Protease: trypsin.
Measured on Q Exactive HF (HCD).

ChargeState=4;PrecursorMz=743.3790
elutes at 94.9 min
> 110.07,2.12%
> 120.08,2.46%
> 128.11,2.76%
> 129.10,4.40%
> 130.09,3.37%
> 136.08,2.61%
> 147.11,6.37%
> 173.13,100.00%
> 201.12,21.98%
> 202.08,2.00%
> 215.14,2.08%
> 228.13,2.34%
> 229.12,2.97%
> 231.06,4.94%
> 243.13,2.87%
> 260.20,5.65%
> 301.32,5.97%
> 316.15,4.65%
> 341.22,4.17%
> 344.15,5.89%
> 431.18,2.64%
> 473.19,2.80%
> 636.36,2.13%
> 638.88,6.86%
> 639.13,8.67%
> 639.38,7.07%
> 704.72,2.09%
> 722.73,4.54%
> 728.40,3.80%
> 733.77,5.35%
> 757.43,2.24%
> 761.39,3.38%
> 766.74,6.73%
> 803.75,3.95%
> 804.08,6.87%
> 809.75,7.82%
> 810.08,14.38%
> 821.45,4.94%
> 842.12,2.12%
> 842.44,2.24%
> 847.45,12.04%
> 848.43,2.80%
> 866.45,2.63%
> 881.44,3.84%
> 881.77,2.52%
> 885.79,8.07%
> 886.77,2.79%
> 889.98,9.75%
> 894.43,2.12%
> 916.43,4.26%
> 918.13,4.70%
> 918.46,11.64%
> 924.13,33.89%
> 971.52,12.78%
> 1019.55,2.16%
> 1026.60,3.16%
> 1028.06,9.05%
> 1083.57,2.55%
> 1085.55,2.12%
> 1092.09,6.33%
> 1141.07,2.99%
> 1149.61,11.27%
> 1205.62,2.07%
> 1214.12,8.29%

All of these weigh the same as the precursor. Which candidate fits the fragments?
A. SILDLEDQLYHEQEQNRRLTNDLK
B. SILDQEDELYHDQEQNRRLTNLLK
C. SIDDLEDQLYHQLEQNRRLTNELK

Answer: C
Per candidate, the matched b and y ions number 4 for A, 5 for B and 20 for C.

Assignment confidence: very strong, 99%
Ions assigned:
- 110.07: immonium H
- 129.10: y1-18
- 130.09: y1-17
- 136.08: immonium Y
- 147.11: y1
- 173.13: a2
- 201.12: b2
- 215.14: int. LT
- 229.12: int. ID
- 231.06: int. DD
- 243.13: int. LE
- 260.20: y2
- 316.15: b3
- 344.15: int. IDD
- 431.18: b4
- 473.19: int. DDLE
- 636.36: y10(2+)
- 728.40: y17(3+)
- 757.43: y12(2+)
- 766.74: y18(3+)
- 809.75: y19(3+)
- 810.08: y19(3+) iso1
- 821.45: y13(2+)
- 847.45: y20(3+)
- 885.79: y21(3+)
- 889.98: y14(2+)
- 924.13: y22(3+)
- 971.52: y15(2+)
- 1019.55: y16-17(2+)
- 1028.06: y16(2+)
- 1083.57: y17-17(2+)
- 1092.09: y17(2+)
- 1149.61: y18(2+)
- 1214.12: y19(2+)